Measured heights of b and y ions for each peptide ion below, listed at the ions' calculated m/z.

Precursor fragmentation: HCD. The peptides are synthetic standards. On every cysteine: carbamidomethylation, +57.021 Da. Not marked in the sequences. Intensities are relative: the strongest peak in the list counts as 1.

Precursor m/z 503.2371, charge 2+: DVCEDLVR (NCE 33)
mz[175.119] = 0.230 <y_1>, mz[215.103] = 0.110 <b_2>, mz[274.187] = 0.068 <y_2>, mz[375.133] = 0.027 <b_3>, mz[387.271] = 0.214 <y_3>,
mz[396.189] = 0.080 <y_6++>, mz[502.298] = 0.312 <y_4>, mz[504.176] = 0.009 <b_4>, mz[631.341] = 0.356 <y_5>, mz[791.372] = 1.000 <y_6>

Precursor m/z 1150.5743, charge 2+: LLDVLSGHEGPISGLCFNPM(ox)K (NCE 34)
mz[147.113] = 0.304 <y_1>, mz[227.175] = 0.154 <b_2>, mz[342.202] = 0.981 <b_3>, mz[391.201] = 1.000 <y_3>, mz[441.271] = 0.147 <b_4>,
mz[505.244] = 0.150 <y_4>, mz[835.467] = 0.326 <b_8>, mz[964.510] = 0.436 <b_9>, mz[979.977] = 0.199 <y_18++>, mz[1021.531] = 0.205 <b_10>,
mz[1118.584] = 0.313 <b_11>, mz[1231.668] = 0.223 <b_12>

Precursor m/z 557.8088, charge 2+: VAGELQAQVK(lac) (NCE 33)
mz[171.113] = 0.008 <b_2>, mz[228.134] = 0.755 <b_3>, mz[323.182] = 0.020 <y_5++>, mz[357.177] = 0.435 <b_4>, mz[379.724] = 0.030 <y_6++>,
mz[470.261] = 0.054 <b_5>, mz[517.298] = 0.531 <y_4>, mz[645.357] = 0.663 <y_5>, mz[758.441] = 1.000 <y_6>, mz[887.483] = 0.894 <y_7>

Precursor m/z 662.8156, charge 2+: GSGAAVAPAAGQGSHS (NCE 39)
mz[145.061] = 0.150 <b_2>, mz[202.082] = 0.230 <b_3>, mz[243.109] = 0.420 <y_2>, mz[273.119] = 0.530 <b_4>, mz[330.141] = 0.160 <y_3>,
mz[344.156] = 0.850 <b_5>, mz[387.162] = 0.360 <y_4>, mz[406.188] = 0.140 <y_9++>, mz[441.707] = 0.010 <y_10++>, mz[443.225] = 0.180 <b_6>,
mz[514.262] = 0.080 <b_7>, mz[515.221] = 0.080 <y_5>, mz[572.242] = 0.450 <y_6>, mz[611.315] = 0.020 <b_8>, mz[643.279] = 0.400 <y_7>,
mz[714.317] = 0.190 <y_8>, mz[811.369] = 1.000 <y_9>, mz[882.406] = 0.440 <y_10>, mz[981.475] = 0.100 <y_11>, mz[1052.512] = 0.030 <y_12>